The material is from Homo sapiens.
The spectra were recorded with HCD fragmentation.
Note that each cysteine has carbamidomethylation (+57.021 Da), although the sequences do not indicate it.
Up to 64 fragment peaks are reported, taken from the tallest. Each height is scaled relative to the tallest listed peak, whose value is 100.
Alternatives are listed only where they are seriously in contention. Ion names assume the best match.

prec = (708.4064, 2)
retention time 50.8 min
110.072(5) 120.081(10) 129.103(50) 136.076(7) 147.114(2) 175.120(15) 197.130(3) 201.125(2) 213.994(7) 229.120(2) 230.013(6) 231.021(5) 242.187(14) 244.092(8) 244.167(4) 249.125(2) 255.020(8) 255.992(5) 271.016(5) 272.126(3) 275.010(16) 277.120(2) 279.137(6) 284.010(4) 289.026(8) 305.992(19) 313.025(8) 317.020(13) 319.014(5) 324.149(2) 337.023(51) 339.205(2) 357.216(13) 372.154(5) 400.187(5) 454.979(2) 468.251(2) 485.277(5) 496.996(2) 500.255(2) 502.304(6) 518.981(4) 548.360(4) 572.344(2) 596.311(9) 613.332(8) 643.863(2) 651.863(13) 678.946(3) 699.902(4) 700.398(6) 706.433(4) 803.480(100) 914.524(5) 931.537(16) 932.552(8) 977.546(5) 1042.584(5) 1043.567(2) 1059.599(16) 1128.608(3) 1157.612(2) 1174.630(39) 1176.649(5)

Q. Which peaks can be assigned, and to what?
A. 175.12 (y1+ +R), 548.36 (y4+ +FLL), 706.43 (y6+ +GT), 803.48 (y7+ +P), 931.54 (y8+ +Q), 1059.60 (y9+ +Q), 1174.63 (y10+ +D), 651.86 (y11++ +K), 242.19 (b2+ +LK), 357.22 (b3+ +D), 485.28 (b4+ +Q), 613.33 (b5+ +Q), 1128.61 (b10+), 914.52 (y8-NH3+), 1042.58 (y9-NH3+), 1157.61 (y10-NH3+), 339.21 (b3-H2O+), 468.25 (b4-NH3+), 596.31 (b5-NH3+), 699.90 (precursor-NH3++), 244.09 (internal DQ), 249.13 (internal TF), 372.15 (internal DQQ), 120.08 (immonium F), 700.40 (precursor-NH3++ isotope)

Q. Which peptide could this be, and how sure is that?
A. LKDQQPGTFLLR (prob. 0.99)

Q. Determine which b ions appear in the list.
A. b2, b3, b4, b5 and b10.

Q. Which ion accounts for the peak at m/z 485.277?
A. Ion b4+ is the peak at m/z 485.277: the first 4 residues (LKDQ), charge 1+.

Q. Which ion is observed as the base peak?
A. The peak at m/z 803.480 comes from y7+, that is, the last 7 residues (PGTFLLR), charge 1+.

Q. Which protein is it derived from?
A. Signal transducer and activator of transcription 1-alpha/beta (STAT1, P42224), residues 591 to 602.